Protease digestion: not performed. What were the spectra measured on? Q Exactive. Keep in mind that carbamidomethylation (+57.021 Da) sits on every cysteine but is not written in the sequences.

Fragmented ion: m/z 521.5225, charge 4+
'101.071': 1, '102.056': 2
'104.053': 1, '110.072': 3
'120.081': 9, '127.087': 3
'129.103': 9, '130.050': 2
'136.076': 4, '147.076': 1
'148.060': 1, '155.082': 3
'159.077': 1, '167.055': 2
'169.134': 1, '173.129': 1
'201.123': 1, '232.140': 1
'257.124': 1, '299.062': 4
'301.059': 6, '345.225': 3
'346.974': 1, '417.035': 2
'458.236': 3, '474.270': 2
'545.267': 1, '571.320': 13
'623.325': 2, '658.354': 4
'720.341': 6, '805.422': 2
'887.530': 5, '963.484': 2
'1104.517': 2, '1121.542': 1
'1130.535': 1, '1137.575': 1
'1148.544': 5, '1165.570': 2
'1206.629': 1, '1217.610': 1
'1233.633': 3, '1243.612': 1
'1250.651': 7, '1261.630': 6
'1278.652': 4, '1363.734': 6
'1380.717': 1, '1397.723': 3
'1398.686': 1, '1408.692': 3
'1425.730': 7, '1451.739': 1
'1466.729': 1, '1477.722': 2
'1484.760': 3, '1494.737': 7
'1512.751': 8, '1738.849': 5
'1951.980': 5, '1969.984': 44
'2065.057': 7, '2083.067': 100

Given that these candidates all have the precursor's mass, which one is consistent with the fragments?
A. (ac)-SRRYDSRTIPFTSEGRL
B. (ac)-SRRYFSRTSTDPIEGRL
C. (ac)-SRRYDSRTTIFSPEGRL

C - (ac)-SRRYDSRTTIFSPEGRL.

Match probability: 99%
Peak annotations: [(345.23, "y_3"), (474.27, "y_4"), (571.32, "y_5"), (658.35, "y_6"), (805.42, "y_7"), (1363.73, "y_12"), (130.05, "b_1"), (720.34, "b_5"), (963.48, "b_7"), (1165.57, "b_9"), (1278.65, "b_10"), (1425.73, "b_11"), (1512.75, "b_12"), (1738.85, "b_14"), (1951.98, "b_16"), (1148.54, "b_9-NH3"), (1261.63, "b_10-NH3"), (1408.69, "b_11-NH3"), (1494.74, "b_12-H2O"), (102.06, "a_1"), (1137.58, "a_9"), (1397.72, "a_11"), (1484.76, "a_12"), (2083.07, "precursor"), (120.08, "F immonium"), (136.08, "Y immonium")]